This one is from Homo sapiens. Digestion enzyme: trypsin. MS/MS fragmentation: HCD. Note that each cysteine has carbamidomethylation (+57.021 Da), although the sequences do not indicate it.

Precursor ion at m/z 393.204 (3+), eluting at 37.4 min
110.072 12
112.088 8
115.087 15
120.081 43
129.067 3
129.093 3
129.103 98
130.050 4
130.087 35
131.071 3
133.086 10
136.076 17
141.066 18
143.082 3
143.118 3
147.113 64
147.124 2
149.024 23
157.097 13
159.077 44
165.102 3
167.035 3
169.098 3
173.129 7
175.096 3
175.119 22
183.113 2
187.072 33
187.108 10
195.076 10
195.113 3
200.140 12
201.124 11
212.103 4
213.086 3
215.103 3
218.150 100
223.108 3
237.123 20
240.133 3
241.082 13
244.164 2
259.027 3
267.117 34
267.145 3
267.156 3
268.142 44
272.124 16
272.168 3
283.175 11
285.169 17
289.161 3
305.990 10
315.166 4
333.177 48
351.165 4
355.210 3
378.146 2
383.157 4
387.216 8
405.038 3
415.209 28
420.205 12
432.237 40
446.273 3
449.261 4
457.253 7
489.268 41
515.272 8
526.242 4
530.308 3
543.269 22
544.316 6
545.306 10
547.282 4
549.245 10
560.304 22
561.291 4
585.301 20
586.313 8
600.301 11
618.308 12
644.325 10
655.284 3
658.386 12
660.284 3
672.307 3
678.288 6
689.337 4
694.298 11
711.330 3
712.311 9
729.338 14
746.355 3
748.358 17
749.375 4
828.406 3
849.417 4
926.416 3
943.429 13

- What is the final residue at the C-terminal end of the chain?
  Residue: lysine (K).

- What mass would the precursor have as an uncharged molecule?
  1176.590 Da, where the mass equals 3 times (m/z − 1.00728).

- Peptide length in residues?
  10 residues.

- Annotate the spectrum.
    147.113 y1 +K
  218.150 y2 +A
  333.177 y3 +D
  489.268 y5 +GV
  618.308 y6 +E
  285.169 b2 +QR
  432.237 b3 +F
  560.304 b4 +Q
  689.337 b5 +E
  746.355 b6 +G
  129.103 y1-18
  130.087 y1-17
  200.140 y2-18
  201.124 y2-17
  315.166 y3-18
  600.301 y6-18
  267.156 b2-18
  268.142 b2-17
  415.209 b3-17
  543.269 b4-17
  672.307 b5-17
  729.338 b6-17
  828.406 b7-17
  943.429 b8-17
  157.097 internal-GV
  159.077 internal-EG-28
  187.072 internal-EG
  187.108 internal-VD-28
  215.103 internal-VD
  272.124 internal-GVD
  112.088 R-17 immonium
  120.081 F immonium

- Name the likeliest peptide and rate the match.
  1. QRFQEGVDAK, high, 99%

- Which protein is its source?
  Junctophilin-1 (JPH1, Q9HDC5), residues 426 to 435.

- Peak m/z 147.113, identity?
  It is y1 at m/z 147.113: the last residue (K), charge 1+.

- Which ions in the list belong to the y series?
  y1, y2, y3, y5 and y6.

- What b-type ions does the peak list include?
  b2, b3, b4, b5 and b6.